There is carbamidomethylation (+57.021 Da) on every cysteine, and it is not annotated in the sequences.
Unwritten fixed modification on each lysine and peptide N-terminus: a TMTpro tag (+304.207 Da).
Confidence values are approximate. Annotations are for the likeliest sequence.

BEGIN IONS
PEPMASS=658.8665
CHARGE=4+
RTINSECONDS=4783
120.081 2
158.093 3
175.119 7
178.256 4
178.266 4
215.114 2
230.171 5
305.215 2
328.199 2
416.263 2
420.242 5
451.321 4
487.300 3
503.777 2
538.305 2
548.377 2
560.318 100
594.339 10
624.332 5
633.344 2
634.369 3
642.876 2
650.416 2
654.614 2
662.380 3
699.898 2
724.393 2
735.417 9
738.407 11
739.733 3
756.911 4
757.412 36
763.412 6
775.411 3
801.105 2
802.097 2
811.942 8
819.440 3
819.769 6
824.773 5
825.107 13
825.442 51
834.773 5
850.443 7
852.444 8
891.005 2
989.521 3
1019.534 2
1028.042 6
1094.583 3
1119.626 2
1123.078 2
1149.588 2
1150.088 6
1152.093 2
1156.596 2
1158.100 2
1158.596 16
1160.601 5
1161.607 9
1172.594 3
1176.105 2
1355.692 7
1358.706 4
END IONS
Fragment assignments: 175.119: y1 +R; 416.263: y4 +ALG; 487.300: y5 +A; 634.369: y6 +F; 735.417: y7 +T; 850.443: y8 +D; 503.777: y9^2 +R; 1119.626: y10 +L; 560.318: y10^2; 891.005: y13^2 +KND; 594.339: y13^3; 738.407: y17^3; 420.242: b1 +D; 624.332: b3 +GF; 852.444: b5 +ID; 642.876: b6^2 +K; 699.898: b7^2 +N; 757.412: b8^2 +D; 633.344: b11^3 +LRD; 739.733: b14^3 +TFA; 763.412: b15^3 +A; 801.105: b16^3 +L; 158.093: y1-NH3; 215.114: y2-NH3; 328.199: y3-NH3; 989.521: y9-NH3; 654.614: parent-NH3^4; 662.380: int. DKN; 120.081: imm. F; 305.215: tag ion
Candidate peptides:
1. DGFIDKNDLRDTFAALGR 99%
PTMs: only the fixed ones
Monoisotopic mass: 2631.4266 Da
Precursor mass error: +3.9 ppm
From protein: Myosin regulatory light chain 2, ventricular/cardiac muscle isoform (Myl2, P51667)
Protein's organism: Mus musculus
Neutral mass: 2631.437 Da

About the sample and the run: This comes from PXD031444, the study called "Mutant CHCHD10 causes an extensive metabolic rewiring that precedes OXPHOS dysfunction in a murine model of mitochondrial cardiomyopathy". The sample was sourced from Mus musculus. enzyme=trypsin. Run on Orbitrap Fusion Lumos, fragmented with HCD.